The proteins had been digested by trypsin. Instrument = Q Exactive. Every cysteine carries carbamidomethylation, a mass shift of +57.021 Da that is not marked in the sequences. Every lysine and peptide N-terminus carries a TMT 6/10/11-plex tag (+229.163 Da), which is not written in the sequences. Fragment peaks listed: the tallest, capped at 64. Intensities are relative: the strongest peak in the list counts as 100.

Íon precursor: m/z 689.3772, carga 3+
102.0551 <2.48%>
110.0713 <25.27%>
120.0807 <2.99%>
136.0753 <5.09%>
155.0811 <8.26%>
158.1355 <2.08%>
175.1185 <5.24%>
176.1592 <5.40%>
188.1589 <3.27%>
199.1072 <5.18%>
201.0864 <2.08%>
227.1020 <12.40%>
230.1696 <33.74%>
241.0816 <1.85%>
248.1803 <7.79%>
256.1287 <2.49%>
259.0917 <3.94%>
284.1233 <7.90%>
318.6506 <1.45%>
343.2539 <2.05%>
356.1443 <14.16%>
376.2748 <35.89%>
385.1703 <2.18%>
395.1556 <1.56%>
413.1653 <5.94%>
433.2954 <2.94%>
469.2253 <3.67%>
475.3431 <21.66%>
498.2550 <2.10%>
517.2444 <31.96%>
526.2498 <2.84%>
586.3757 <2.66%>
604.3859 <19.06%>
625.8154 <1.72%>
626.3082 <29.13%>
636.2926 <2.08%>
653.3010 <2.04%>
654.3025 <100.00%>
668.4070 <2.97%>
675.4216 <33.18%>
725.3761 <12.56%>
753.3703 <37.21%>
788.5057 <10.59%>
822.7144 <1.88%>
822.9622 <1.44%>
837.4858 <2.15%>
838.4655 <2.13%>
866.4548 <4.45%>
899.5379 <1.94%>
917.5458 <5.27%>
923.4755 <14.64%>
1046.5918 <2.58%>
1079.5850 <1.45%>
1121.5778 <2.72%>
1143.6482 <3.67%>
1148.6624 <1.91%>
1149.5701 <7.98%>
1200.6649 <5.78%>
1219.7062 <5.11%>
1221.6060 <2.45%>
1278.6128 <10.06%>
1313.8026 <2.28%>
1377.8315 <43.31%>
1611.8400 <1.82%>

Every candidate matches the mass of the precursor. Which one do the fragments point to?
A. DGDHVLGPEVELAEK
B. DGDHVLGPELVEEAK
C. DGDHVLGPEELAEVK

Which one? C, DGDHVLGPEELAEVK.

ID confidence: confident, 99%
Interpreted peaks:
102.0551,imm(E)
110.0713,imm(H)
155.0811,int. GP
199.1072,int. PE-28
201.0864,int. AE
227.1020,int. PE
230.1696,tag ion
241.0816,int. EE-18
259.0917,int. EE
284.1233,int. GPE
318.6506,b4-18^2+
356.1443,int. PEE
376.2748,y1
413.1653,int. GPEE
469.2253,int. PEEL
475.3431,y2
517.2444,b3
586.3757,y3-18
604.3859,y3
626.3082,a4
636.2926,b4-18
654.3025,b4
675.4216,y4
725.3761,a5
753.3703,b5
788.5057,y5
838.4655,a6
866.4548,b6
899.5379,y6-18
917.5458,y6
923.4755,b7
1046.5918,y7
1121.5778,a9
1143.6482,y8
1149.5701,b9
1200.6649,y9
1278.6128,b10